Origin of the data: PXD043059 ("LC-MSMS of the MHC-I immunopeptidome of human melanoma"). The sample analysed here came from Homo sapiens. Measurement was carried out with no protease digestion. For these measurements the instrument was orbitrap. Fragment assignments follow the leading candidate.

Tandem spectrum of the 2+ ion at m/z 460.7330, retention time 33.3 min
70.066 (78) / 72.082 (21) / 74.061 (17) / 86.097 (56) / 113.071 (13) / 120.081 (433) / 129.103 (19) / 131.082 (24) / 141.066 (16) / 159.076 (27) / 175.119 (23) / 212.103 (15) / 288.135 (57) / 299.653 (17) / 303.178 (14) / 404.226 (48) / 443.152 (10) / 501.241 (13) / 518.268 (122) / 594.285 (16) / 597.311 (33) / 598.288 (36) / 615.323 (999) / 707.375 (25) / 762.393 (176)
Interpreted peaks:
mz,ion
175.12,y1
303.18,y3
404.23,y4
518.27,y5
615.32,y6
762.39,y7
159.08,b2
501.24,y5-NH3
597.31,y6-H2O
299.65,y6-NH3^2
141.07,b2-H2O
288.14,b3-H2O
131.08,a2
212.10,internal PN
70.07,imm. P
74.06,imm. T
120.08,imm. F
ID: GTFPNTGAR
Conf.: 99%
Alternatives: -
Formula: C39H61N13O13; Calculated monoisotopic mass: 919.4512 Da; Error: +0.3 ppm; Share of listed intensity explained: 91%; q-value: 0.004; Protein match: Protein transport protein Sec23B (SEC23B, Q15437)